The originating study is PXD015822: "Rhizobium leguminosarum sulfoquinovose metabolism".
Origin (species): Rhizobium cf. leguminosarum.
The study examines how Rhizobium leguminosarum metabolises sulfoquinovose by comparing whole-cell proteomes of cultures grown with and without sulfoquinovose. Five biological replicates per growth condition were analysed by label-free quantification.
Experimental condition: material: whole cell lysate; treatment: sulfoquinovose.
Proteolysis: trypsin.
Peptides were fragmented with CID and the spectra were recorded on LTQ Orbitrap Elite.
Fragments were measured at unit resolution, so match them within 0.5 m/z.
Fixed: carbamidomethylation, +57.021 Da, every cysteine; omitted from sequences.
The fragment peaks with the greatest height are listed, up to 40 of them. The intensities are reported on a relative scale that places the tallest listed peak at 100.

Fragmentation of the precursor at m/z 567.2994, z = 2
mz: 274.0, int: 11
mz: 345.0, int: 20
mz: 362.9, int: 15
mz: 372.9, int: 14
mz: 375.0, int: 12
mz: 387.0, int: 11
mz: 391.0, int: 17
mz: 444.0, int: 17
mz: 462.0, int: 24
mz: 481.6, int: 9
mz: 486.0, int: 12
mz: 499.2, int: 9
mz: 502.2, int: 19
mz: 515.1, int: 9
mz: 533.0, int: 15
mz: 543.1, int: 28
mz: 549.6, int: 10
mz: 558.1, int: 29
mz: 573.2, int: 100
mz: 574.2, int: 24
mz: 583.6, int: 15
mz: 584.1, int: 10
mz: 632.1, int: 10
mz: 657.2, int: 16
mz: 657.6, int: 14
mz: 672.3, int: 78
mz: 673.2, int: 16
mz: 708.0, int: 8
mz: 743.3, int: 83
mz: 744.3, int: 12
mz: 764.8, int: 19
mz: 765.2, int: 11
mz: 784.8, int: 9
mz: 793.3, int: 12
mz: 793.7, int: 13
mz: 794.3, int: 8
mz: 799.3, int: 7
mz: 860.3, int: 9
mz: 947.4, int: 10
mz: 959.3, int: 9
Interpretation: ADGFAVADIVR
Confidence: confident, 99%
PTMs: none
Bonds covered: 8 of 10
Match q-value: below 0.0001
Precursor neutral mass: 1132.584 Da
Annotated peaks:
m/z 274.0: y2
m/z 387.0: y3
m/z 502.2: y4
m/z 573.2: y5
m/z 672.3: y6
m/z 743.3: y7
m/z 947.4: y9
m/z 391.0: b4
m/z 462.0: b5
m/z 632.1: b7
m/z 860.3: b9
m/z 959.3: b10
m/z 372.9: b4-H2O
m/z 444.0: b5-H2O
m/z 543.1: b6-H2O
m/z 558.1: precursor-H2O^2
m/z 574.2: y5+i
m/z 673.2: y6+i
m/z 744.3: y7+i